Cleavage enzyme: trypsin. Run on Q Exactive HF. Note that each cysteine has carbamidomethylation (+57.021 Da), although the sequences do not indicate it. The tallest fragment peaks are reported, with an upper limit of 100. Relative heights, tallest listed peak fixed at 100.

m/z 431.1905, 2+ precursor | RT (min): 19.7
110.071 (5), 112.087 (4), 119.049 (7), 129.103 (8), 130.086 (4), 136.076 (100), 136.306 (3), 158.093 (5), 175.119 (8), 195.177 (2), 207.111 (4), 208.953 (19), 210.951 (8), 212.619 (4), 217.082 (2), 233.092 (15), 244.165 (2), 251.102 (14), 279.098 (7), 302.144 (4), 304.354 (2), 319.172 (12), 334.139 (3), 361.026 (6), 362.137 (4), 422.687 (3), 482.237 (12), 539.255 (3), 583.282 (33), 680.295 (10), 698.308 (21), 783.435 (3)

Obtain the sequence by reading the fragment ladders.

Precursor at m/z 431.1905 and 2+, hence neutral mass 860.366 Da.

y series, C-terminal residue first, counted from water plus a proton (19.018):
y1 175.119: +156.101 = R
y3 319.172: +144.053 = possibly G + S
y4 482.237: +163.065 = Y
y5 583.282: +101.045 = T
y6 698.308: +115.026 = D
Last y ion to MH+: 163.07 = Y

Result: YDTY[144.053]R, incomplete where a mass is shown.

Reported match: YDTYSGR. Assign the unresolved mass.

144.053 Da is SG, whose residues add up to 144.053.
Calculated mass 860.366 Da; observed 860.366 Da.

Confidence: near certain
Annotated peaks: Imm-Y = 136.076; y5 = 583.282; y6 = 698.308; a2 = 251.102; y3 = 319.172; y4 = 482.237; y6-H2O = 680.295; y1 = 175.119; b2 = 279.098; y1-NH3 = 158.093; b3-H2O = 362.137; y3-NH3 = 302.144; Imm-R-NH3 = 112.087; int(DT) = 217.082